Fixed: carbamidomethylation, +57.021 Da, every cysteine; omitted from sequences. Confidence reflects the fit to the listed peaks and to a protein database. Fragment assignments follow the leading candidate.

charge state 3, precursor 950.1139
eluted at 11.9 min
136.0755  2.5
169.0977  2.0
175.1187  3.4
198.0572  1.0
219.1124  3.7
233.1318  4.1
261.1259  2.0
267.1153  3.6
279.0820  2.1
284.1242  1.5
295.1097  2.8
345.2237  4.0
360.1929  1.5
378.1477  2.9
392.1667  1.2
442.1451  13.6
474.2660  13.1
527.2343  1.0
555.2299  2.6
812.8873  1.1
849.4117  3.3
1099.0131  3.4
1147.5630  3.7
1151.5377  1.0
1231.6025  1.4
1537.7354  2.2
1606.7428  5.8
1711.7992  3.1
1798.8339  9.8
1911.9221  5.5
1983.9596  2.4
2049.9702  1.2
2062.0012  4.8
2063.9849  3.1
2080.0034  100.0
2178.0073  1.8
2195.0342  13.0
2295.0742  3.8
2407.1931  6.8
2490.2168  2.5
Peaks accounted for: 175.1187: y1; 345.2237: y3; 474.2660: y4; 849.4117: y7; 1537.7354: y14; 812.8873: y15^2; 1711.7992: y16; 1798.8339: y17; 1911.9221: y18; 2080.0034: y20; 2195.0342: y21; 1147.5630: y22^2; 2407.1931: y23; 295.1097: b2; 442.1451: b3; 555.2299: b4; 1151.5377: y9-NH3; 2062.0012: y20-H2O; 2178.0073: y21-NH3; 2490.2168: y24-CH4SO; 378.1477: b3-CH4SO; 267.1153: a2; 527.2343: a4; 169.0977: internal PA; 233.1318: internal M[+15.9949]I-CO; 261.1259: internal M[+15.9949]I; 279.0820: internal MM[+15.9949]; 284.1242: internal DPA; 360.1929: internal M[+15.9949]IV; 392.1667: internal MM[+15.9949]I; 136.0755: Imm-Y
Rank 1: YMM[+15.9949]IVDPAISSSGPAGSYRPYDEGLR (fairly confident, 95%)
Calculated mass: 2847.3208 Da | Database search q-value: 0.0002

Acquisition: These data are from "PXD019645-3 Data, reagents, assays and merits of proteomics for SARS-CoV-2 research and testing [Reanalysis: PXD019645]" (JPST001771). Peptides were produced with trypsin as the protease. The spectra were recorded on Orbitrap Fusion Lumos.